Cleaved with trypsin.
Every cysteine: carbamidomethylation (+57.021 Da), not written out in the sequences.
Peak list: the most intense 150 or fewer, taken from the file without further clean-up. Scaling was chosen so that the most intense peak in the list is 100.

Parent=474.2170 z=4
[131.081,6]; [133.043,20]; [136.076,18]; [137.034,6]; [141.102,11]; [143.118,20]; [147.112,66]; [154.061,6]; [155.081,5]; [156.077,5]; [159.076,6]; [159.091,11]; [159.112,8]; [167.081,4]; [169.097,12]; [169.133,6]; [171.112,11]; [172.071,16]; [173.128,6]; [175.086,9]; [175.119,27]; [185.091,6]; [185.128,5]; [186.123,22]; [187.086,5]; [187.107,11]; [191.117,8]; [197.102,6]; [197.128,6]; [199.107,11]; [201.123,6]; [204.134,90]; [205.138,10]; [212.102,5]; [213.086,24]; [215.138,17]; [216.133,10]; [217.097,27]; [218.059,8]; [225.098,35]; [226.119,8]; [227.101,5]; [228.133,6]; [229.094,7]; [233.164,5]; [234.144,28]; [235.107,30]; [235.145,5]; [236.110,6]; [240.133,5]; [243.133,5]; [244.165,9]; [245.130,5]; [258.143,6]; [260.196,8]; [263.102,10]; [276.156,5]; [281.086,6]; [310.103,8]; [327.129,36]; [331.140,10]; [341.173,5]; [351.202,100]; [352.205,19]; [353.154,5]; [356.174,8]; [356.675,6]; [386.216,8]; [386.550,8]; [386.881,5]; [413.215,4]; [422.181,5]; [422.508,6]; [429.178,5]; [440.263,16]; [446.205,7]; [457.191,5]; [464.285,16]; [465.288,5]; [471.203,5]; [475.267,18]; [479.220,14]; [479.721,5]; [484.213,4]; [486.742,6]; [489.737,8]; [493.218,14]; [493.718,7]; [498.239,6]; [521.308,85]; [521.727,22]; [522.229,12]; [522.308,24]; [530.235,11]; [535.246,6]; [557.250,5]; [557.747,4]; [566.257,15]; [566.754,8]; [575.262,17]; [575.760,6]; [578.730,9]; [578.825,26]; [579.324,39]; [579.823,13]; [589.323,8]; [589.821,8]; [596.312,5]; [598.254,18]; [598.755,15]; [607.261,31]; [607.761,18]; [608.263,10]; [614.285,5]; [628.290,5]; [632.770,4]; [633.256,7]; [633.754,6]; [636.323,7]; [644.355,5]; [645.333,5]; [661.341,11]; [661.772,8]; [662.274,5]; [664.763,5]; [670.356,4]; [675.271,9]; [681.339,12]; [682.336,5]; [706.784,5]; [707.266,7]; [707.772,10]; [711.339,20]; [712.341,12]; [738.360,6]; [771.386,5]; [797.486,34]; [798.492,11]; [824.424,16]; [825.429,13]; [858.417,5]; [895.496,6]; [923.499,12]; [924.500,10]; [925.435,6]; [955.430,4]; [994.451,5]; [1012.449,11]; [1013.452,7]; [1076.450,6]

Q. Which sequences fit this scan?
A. HSM[Oxidation]VDRGWGNGCGLFGK
Confidence: very high

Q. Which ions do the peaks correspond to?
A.
133.043: imm(C(cam))
147.112: y1
159.091: imm(W)
186.123: y2-H2O
187.107: y2-NH3
197.102: a2
204.134: y2
205.138: y2 M+1
225.098: b2
227.101: b4-H2O++
229.094: int GNG
331.140: int CGL
341.173: y6++
351.202: y3
352.205: y3 M+1
464.285: y4
465.288: y4 M+1
471.203: b4
484.213: b8-H2O++
493.218: b8++
493.718: b8++ M+1
521.308: y5
521.727: b9++
522.229: b5-CH4SO
522.308: y5 M+1
557.250: y15+++
598.254: b11-H2O++
598.755: b11-H2O++ M+1
607.261: b11++
607.761: b11++ M+1
608.263: b11++ M+2
681.339: y6
706.784: b13-H2O++
738.360: y7

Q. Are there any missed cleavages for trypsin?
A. Cleavage did not occur after R6; the total is 1.